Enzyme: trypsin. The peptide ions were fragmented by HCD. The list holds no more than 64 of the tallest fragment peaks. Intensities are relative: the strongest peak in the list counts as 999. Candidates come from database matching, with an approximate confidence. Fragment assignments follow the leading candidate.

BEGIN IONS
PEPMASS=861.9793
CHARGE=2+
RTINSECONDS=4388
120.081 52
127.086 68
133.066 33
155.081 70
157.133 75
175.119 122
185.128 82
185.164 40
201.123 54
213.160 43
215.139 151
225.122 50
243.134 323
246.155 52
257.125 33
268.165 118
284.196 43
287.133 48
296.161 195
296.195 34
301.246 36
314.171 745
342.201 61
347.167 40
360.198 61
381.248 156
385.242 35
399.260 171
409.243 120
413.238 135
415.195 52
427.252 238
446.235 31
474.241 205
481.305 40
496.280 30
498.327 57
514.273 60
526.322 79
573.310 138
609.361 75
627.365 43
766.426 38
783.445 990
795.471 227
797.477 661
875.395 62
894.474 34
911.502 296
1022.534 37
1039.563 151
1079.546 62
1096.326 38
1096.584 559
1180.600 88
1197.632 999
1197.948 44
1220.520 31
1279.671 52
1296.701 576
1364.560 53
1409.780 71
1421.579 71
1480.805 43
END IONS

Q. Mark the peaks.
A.
175.119	y1 +R
246.155	y2 +A
360.198	y3 +N
474.241	y4 +N
573.310	y5 +V
783.445	y7 +PI
911.502	y8 +Q
1039.563	y9 +Q
1096.584	y10 +G
1197.632	y11 +T
1296.701	y12 +V
1409.780	y13 +I
243.134	b2 +EL
314.171	b3 +A
427.252	b4 +I
526.322	b5 +V
627.365	b6 +T
766.426	y7-NH3
894.474	y8-NH3
1022.534	y9-NH3
1180.600	y11-NH3
1279.671	y12-NH3
225.122	b2-H2O
296.161	b3-H2O
409.243	b4-H2O
609.361	b6-H2O
215.139	a2
399.260	a4
498.327	a5
157.133	int(LA-CO)
185.128	int(LA)
185.164	int(IV-CO)
201.123	int(VT)
213.160	int(IV)
257.125	int(QQ)
284.196	int(AIV)
287.133	int(TGQ)
385.242	int(AIVT)
415.195	int(TGQQ)

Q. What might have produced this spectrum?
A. ELAIVTGQQPIVNNAR
ID confidence: confident

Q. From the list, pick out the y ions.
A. y1, y2, y3, y4, y5, y7, y8, y9, y10, y11, y12 and y13.